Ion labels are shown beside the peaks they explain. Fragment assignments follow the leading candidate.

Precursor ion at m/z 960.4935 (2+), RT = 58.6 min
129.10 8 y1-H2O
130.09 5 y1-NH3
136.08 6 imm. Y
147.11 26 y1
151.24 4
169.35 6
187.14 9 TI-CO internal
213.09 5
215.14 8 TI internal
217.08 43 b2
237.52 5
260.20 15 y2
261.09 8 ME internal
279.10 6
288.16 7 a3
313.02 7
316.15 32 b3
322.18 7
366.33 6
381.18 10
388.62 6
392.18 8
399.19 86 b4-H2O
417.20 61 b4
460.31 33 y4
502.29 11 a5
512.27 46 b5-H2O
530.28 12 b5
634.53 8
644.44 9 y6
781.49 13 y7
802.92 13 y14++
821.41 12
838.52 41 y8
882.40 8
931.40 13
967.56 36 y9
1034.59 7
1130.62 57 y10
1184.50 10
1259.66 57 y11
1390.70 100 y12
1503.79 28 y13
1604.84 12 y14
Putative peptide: TDVTIMEYEGHALSLLK
Probability: 0.99
Other contenders: none
Modifications: none | Precursor error: +0.7 ppm | From protein: Ceramide kinase-like protein (CERKL, Q49MI3) | Residues: 201-217 | Species: Homo sapiens | Neutral mass: 1918.972 Da | Order not shown by the fragments: T1-D2, A12-L13, S14-L15

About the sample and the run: The analysed material came from Homo sapiens. Protease: trypsin. The data were collected using HCD fragmentation.